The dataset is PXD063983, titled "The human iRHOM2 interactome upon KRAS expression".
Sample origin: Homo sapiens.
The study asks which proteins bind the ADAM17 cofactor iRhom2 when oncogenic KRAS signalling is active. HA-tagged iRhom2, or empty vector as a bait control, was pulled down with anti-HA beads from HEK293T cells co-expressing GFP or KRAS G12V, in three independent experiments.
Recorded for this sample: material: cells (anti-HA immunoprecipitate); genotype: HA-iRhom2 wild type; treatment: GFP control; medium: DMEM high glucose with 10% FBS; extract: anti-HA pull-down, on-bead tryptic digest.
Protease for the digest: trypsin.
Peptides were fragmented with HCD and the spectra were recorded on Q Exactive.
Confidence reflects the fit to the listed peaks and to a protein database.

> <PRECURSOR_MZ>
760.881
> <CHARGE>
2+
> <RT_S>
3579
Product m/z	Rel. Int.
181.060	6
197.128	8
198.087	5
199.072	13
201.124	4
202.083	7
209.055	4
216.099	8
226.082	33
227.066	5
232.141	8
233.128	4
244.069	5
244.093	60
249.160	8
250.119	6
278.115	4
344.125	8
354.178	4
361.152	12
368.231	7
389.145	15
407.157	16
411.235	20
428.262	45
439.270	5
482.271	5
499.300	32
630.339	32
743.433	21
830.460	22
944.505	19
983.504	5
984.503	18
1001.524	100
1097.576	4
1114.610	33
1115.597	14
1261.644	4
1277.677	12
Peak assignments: PV internal (197.128); SL internal (201.124); NS internal (202.083); a2+ (216.099); b2-H2O+ (226.082); b2-NH3+ (227.066); y2+ (232.141); b2+ (244.093); NY-CO internal (250.119); NY internal (278.115); b3-H2O+ (389.145); b3+ (407.157); y4-NH3+ (411.235); y4+ (428.262); y5-NH3+ (482.271); y5+ (499.300); y6+ (630.339); y7+ (743.433); y8+ (830.460); y9+ (944.505); y10-H2O+ (983.504); y10-NH3+ (984.503); y10+ (1001.524); y11-NH3+ (1097.576); y11+ (1114.610); y12+ (1277.677)
Proposed sequence: ENYLGNSLMAPVGR
Confidence: 0.99
PTMs: none; Formula: C65H105N19O21S; Matched intensity: 85%; Cleavages seen: 10 of 13; Protein match: Multiple myeloma tumor-associated protein 2 (MMTAG2, Q9BU76); Position in protein: 28-41; Organism: Homo sapiens; Precursor neutral mass: 1519.747 Da; Residues the ladder does not order: E1-N2, P11-V12, G13-R14